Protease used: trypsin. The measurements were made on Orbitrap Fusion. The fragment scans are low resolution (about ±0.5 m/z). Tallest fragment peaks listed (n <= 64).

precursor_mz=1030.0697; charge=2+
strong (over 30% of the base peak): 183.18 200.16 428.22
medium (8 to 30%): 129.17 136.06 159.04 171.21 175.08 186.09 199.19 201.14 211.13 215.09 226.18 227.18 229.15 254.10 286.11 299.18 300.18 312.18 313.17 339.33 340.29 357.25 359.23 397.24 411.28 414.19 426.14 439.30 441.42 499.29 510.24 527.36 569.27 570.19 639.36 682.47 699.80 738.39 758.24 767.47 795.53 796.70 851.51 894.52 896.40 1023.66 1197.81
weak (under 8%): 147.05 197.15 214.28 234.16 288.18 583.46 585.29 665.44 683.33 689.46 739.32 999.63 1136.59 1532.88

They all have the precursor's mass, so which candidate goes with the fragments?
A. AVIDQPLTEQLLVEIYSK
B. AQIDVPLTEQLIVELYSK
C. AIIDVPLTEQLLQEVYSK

Answer: B

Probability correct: 99%
Ion assignments:
129.17 → y1-H2O
136.06 → imm Y
147.05 → y1
183.18 → b2-NH3
200.16 → b2
234.16 → y2
313.17 → b3
397.24 → y3
411.28 → b4-NH3
428.22 → b4
499.29 → a5
510.24 → b5-NH3 or y4
527.36 → b5
639.36 → y5
738.39 → y6
739.32 → y6 isotope
851.51 → y7